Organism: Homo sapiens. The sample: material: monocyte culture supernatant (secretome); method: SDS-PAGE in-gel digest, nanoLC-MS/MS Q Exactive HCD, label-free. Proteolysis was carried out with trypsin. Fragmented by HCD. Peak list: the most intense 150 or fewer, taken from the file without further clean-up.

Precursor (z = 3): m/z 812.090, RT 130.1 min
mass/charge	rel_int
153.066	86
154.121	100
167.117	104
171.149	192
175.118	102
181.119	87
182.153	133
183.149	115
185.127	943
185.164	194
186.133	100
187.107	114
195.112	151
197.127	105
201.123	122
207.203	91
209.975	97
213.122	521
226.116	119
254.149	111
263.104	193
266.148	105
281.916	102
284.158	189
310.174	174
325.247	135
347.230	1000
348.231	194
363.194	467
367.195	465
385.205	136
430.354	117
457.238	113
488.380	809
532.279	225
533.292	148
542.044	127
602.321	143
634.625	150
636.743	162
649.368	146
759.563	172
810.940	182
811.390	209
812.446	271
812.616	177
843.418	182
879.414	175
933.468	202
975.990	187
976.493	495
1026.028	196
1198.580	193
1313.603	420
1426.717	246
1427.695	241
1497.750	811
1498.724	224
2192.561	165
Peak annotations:
  185.13 a2
  1497.75 y13
  213.12 b2
  367.20 b4-H2O
  1313.60 y11
  933.47 y7
  1198.58 y10
  284.16 b3
  975.99 y18^2
  310.17 y2
  195.11 b2-H2O
  385.21 b4
  457.24 y3
  254.15 internal VGP
  266.15 b3-H2O
  186.13 a2 13C
Peptide call: [Acetyl]-AVATVGPISVAIDAGHESFLFYK, near certain
Chemical formula: C114H172N26O33
Calculated mass: 2433.2580 Da
Explained intensity: 35%
Backbone bonds with an ion: 10 of 22
From protein: Procathepsin L (CTSL, P07711)
Residues: 238-260
Taxon: Homo sapiens
Measured neutral mass: 2433.248 Da
Order not fixed by the main ion series: A1-V2, G6-V10, A11-I12, A14-H16, E17-L20, Y22-K23